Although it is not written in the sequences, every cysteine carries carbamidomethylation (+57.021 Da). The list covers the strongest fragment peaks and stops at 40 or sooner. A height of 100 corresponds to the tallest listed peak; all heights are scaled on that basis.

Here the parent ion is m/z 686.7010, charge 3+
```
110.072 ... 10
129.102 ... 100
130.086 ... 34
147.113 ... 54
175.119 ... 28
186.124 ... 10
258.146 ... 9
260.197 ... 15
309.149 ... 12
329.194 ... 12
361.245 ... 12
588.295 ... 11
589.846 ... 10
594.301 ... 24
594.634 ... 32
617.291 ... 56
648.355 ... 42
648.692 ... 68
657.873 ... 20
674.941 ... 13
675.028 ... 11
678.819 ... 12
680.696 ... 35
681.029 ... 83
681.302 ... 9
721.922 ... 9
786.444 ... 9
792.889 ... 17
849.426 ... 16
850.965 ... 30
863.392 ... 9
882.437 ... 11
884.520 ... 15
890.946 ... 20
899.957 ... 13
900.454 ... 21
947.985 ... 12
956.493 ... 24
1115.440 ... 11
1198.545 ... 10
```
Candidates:
1) N[Deamidated]GGKEEKHHRPGQQITLK, probability 95%
Modified residues: deamidation on N1
Theoretical neutral mass: 2057.0766 Da
Mass error: +2.2 ppm
Intensity explained: 72%
Protein: Complement C3 (C3, Q2UVX4)
Observed mass: 2057.081 Da
Fragment ions: imm. H (110.072); y1-18 (129.102); y1-17 (130.086); y1 (147.113); int GK (186.124); int KE (258.146); y2 (260.197); y3 (361.245); y17^3 (648.355); y17^3 isotope (648.692); y11^2 (657.873); precursor-18^3 (680.696); precursor-17^3 (681.029); y12^2 (721.922); y13^2 (786.444); b14^2 (792.889); b15^2 (849.426); y14^2 (850.965); y8 (884.520); b16-18^2 (890.946); b16^2 (899.957); b16^2 isotope (900.454); b17-17^2 (947.985); b17^2 (956.493)

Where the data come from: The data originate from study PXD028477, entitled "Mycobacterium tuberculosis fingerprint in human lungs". The study covers Homo sapiens and Mycobacterium tuberculosis H37Rv. Conditions of this sample: material: exhaled breath condensate; extract: total protein, trypsin digest. The digesting enzyme was trypsin. The mass spectrometer was Q Exactive HF-X.